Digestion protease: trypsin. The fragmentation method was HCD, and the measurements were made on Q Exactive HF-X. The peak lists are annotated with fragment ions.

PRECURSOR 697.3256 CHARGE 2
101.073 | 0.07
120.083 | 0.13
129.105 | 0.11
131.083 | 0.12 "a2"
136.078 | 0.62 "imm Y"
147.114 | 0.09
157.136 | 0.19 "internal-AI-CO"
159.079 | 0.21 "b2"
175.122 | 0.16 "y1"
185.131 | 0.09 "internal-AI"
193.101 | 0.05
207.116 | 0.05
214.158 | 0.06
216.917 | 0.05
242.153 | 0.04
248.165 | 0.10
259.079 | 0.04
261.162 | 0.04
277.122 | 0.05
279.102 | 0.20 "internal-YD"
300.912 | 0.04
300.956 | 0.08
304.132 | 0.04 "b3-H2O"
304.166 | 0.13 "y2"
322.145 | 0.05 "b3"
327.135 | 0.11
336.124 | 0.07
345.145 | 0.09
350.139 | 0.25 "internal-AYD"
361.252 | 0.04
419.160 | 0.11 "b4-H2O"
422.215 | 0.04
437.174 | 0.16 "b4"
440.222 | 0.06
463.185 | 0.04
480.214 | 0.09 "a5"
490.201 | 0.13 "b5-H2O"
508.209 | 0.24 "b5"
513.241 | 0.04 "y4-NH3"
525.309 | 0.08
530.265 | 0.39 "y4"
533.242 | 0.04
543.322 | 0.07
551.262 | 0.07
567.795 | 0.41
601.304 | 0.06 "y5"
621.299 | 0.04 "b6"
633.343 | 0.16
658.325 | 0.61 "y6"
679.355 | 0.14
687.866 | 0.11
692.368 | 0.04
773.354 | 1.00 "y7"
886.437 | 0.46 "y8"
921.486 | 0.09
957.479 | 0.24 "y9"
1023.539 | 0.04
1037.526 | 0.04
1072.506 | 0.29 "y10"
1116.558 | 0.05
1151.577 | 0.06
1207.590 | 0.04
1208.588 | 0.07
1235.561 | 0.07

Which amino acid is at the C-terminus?
Arginine (R)

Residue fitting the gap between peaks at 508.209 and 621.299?
Observed difference: 113.090. Matching residue: leucine or isoleucine (L/I). Residue mass: 113.084.

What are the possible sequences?
SAYDAIDGAPEER, probability 99%